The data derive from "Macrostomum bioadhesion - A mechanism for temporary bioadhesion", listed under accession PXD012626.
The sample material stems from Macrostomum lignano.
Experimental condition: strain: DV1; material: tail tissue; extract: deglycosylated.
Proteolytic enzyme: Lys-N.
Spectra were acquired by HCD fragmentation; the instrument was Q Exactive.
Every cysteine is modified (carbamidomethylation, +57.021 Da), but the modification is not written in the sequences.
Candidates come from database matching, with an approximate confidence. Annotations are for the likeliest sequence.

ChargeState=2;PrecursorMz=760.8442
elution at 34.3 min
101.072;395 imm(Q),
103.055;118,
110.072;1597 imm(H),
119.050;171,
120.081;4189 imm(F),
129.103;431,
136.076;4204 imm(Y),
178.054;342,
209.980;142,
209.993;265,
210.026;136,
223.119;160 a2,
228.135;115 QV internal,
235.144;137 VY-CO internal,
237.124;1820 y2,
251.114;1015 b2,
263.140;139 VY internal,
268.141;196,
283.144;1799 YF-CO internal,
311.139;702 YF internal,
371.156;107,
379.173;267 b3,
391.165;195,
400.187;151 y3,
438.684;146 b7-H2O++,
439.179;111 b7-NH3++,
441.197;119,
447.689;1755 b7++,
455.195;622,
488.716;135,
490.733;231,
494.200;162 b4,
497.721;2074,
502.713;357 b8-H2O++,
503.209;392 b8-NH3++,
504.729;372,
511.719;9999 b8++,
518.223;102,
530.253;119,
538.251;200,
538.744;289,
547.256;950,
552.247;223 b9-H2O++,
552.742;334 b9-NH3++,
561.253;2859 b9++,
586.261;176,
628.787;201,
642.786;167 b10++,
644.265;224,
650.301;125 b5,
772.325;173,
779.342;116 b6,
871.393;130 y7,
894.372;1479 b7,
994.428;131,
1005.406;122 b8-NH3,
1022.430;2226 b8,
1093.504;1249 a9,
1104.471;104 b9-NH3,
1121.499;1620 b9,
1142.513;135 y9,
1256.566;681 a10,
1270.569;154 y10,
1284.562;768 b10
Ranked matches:
- [Acetyl]-AHQDREDQVYFA (99%)
Elemental formula: C66H93N19O23 | Monoisotopic mass: 1519.6692 Da | Share of listed intensity explained: 84% | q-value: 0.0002 | Protein: Uncharacterized protein (BOX15_Mlig021321g1, A0A267E929) | Position in protein: 2-13 | Residues the ladder does not order: A1-H2, F11-A12